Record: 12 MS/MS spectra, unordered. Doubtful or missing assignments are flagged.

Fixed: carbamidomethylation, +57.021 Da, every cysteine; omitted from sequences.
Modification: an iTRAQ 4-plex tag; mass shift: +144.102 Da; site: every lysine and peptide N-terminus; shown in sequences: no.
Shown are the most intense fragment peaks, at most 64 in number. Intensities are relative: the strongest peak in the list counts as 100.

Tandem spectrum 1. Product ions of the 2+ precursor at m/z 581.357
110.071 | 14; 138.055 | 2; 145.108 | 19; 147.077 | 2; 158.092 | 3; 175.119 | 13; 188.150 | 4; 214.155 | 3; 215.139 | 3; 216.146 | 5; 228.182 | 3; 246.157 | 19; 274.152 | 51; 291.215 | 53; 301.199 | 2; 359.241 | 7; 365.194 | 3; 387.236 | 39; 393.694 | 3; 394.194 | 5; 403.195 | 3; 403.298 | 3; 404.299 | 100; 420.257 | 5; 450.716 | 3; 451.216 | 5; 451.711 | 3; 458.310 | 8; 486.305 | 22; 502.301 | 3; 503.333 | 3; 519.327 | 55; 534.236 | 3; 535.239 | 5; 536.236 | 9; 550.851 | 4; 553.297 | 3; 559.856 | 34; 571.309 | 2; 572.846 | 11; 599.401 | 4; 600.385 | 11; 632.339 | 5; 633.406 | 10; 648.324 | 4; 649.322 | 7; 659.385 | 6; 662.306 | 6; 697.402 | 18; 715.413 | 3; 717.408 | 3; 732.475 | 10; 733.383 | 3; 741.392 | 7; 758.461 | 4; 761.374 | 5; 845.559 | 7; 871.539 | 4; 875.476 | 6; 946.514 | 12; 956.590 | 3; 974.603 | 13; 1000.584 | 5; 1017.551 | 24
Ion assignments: no ion series assigned
Best match: none found
Neutral mass: 1160.699 Da

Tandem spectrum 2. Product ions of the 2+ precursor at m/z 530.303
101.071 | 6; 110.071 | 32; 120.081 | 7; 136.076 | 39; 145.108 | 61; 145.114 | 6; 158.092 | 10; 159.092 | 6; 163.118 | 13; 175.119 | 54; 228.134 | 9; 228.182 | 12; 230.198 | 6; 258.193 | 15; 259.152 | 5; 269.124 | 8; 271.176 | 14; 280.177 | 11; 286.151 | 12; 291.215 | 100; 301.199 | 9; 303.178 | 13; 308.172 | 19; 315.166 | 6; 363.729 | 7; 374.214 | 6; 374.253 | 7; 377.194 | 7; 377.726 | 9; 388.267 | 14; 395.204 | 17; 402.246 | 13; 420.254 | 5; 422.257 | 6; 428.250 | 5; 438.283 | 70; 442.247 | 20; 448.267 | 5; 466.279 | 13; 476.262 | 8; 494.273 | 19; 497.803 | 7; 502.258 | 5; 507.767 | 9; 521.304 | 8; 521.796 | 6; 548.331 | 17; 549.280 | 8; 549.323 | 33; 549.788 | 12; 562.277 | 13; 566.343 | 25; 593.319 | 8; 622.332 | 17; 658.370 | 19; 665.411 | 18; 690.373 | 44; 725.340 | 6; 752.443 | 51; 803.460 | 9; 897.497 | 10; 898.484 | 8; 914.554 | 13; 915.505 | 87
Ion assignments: no ion series assigned
Best match: no confident match
Neutral mass: 1058.591 Da

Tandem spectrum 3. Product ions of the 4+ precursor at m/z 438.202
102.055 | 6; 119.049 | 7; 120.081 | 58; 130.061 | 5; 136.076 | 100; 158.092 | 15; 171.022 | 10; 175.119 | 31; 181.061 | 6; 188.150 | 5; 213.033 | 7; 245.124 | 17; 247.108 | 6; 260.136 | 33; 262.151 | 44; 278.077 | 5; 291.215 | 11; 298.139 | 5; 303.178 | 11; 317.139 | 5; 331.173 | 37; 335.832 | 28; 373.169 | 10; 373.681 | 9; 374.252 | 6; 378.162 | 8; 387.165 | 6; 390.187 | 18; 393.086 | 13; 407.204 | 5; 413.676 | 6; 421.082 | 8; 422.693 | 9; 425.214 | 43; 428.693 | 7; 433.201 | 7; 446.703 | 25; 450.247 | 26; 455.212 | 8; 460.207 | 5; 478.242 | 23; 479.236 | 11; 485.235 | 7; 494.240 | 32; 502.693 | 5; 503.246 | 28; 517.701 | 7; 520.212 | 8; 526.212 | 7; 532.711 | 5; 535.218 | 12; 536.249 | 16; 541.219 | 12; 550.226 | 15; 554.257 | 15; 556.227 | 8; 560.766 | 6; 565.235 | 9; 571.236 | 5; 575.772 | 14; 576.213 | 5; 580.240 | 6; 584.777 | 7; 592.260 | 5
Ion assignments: no ion series assigned
Best match: unidentified
Neutral mass: 1748.779 Da

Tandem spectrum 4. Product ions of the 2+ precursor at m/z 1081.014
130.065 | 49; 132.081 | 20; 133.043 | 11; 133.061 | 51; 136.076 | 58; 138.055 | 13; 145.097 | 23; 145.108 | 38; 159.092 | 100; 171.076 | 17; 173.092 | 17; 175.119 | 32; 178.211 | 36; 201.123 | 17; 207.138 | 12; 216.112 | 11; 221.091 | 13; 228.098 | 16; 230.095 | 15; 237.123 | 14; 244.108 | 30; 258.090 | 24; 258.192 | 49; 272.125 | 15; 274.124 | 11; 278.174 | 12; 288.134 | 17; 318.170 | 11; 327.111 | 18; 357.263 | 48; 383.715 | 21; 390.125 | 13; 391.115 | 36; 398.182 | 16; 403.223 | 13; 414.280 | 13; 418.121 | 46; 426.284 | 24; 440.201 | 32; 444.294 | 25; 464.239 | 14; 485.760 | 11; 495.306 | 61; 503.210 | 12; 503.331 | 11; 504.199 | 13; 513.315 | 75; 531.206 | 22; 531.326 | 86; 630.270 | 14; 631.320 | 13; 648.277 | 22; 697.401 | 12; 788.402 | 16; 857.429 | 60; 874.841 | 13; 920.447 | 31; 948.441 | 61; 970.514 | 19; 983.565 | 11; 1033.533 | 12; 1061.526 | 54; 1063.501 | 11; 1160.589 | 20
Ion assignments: no ion series assigned
Best match: no confident match
Neutral mass: 2160.013 Da

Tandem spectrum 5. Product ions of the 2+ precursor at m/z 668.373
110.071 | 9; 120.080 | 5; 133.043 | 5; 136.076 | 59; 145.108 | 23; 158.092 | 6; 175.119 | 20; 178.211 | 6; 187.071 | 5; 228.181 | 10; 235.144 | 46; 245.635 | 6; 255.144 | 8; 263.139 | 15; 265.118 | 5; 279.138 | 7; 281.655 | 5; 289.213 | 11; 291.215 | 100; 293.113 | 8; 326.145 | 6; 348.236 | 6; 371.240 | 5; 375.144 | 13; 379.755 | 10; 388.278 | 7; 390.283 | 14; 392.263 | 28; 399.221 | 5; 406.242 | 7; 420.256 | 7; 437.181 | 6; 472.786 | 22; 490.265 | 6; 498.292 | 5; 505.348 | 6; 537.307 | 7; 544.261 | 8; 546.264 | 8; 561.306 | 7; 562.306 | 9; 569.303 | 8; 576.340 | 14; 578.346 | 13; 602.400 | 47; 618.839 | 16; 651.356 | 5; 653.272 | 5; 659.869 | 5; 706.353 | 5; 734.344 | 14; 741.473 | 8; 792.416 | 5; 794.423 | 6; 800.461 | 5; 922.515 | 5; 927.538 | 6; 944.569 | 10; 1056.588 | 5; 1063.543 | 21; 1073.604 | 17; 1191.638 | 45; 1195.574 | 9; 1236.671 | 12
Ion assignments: no ion series assigned
Best match: unknown
Neutral mass: 1334.731 Da

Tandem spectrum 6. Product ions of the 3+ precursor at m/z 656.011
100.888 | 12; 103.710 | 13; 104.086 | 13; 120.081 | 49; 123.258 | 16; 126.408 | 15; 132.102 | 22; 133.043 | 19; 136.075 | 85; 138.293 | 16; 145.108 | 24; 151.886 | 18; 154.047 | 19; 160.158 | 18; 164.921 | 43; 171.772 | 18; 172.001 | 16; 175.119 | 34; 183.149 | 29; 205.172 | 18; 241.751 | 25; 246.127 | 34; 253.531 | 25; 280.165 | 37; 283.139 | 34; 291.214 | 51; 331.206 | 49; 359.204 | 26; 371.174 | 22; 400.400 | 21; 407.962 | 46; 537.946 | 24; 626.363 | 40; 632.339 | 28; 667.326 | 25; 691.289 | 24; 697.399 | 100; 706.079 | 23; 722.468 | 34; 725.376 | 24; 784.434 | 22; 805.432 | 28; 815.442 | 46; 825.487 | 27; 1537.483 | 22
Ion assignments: no ion series assigned
Best match: no confident match
Neutral mass: 1965.011 Da

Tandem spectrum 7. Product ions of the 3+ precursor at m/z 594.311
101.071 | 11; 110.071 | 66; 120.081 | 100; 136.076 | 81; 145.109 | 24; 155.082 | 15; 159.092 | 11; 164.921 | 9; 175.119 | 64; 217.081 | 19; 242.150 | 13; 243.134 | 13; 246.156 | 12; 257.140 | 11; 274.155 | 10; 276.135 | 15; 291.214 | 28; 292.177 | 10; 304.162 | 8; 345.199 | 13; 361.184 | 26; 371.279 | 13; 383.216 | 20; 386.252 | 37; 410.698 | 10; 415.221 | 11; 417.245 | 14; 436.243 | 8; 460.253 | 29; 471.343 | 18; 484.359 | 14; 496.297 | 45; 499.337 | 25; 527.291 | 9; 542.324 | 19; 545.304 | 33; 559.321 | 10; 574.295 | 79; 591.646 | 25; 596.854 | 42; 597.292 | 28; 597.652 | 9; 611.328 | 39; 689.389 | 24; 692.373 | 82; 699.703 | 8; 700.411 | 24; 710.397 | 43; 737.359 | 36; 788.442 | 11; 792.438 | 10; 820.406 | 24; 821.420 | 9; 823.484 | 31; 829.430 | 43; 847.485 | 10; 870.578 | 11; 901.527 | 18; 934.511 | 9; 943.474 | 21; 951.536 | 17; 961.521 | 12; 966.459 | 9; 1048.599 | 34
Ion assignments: no ion series assigned
Best match: not identified
Neutral mass: 1779.911 Da

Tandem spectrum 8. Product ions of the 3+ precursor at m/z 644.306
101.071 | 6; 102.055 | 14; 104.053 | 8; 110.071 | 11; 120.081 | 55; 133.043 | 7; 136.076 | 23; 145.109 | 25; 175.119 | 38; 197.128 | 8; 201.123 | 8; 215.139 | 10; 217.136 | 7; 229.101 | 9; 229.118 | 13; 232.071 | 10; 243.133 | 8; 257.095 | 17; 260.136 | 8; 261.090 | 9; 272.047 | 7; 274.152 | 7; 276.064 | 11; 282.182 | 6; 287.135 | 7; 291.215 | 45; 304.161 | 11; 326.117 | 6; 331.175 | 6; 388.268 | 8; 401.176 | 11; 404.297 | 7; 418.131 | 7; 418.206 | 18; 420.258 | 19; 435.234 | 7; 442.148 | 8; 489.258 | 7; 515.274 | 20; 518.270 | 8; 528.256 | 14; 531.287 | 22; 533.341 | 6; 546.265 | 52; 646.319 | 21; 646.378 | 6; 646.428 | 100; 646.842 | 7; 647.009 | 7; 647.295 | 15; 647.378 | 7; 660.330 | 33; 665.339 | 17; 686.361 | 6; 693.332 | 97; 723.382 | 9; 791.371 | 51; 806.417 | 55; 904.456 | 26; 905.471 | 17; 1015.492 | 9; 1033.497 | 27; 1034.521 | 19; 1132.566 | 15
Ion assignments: no ion series assigned
Best match: none found
Neutral mass: 1929.896 Da

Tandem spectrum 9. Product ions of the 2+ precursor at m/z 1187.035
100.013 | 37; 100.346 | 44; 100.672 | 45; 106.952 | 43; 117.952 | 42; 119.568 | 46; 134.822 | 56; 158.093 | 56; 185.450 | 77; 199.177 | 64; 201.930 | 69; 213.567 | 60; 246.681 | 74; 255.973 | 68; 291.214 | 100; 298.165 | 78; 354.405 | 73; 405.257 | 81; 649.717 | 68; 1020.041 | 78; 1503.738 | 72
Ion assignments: no ion series assigned
Best match: no confident match
Neutral mass: 2372.055 Da

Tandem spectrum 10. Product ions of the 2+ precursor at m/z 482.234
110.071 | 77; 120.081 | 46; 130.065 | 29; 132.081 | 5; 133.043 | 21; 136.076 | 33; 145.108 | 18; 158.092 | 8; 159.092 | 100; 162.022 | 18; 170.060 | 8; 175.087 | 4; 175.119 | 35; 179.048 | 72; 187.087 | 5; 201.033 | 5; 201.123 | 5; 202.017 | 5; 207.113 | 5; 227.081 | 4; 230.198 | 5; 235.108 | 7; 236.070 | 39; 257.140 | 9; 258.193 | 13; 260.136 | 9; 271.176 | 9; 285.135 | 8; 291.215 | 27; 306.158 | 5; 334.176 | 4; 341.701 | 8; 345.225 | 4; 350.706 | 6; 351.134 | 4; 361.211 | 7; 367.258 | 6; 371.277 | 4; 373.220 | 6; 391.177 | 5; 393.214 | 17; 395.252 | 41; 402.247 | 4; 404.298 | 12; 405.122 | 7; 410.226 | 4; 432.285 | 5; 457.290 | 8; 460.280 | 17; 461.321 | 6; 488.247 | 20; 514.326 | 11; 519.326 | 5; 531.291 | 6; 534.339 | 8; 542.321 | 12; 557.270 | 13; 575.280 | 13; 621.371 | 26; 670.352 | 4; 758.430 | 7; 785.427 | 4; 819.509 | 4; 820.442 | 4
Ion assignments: no ion series assigned
Best match: unknown
Neutral mass: 962.453 Da

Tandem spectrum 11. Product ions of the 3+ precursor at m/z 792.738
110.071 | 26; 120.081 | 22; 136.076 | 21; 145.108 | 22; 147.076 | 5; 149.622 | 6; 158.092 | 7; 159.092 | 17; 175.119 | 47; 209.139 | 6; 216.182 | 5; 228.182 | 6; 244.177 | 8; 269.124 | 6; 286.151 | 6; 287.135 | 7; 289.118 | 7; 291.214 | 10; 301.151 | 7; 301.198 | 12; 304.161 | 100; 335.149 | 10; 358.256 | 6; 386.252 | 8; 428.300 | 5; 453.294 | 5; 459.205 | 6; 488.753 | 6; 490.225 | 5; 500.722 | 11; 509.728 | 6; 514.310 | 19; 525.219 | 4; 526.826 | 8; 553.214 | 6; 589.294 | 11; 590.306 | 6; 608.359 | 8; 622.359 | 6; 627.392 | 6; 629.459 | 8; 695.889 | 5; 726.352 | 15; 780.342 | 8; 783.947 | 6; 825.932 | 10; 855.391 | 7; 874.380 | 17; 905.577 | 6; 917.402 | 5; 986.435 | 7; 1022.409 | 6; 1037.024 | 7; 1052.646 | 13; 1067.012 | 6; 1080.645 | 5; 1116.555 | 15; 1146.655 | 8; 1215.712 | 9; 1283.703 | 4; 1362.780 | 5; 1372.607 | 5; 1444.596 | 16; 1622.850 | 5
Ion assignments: no ion series assigned
Best match: unassigned
Neutral mass: 2375.192 Da

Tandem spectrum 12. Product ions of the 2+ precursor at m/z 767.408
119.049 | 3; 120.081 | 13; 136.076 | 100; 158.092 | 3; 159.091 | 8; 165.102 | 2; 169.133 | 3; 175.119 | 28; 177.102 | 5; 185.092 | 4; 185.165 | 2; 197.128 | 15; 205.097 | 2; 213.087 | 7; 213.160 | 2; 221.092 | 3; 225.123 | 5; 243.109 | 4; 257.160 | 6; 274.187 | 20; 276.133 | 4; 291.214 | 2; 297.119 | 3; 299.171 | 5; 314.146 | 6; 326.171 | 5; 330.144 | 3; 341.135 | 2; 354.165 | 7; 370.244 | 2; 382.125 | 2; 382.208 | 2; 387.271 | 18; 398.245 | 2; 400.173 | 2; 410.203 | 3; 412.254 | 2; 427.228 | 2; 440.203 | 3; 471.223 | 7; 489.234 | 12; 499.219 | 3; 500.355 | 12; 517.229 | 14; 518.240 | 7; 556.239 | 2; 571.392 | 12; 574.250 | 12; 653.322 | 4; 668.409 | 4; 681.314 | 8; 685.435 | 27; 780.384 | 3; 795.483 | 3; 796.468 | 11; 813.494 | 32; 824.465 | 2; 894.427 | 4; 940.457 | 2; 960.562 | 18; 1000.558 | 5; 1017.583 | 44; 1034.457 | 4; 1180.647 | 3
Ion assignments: no ion series assigned
Best match: no confident match
Neutral mass: 1532.801 Da

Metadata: Biological source: Mus musculus. Experimental condition: material: sperm; itraq mix: Cmtm4 knockout and wild type. Protease used: trypsin. The mass spectrometer used for acquisition was Q Exactive.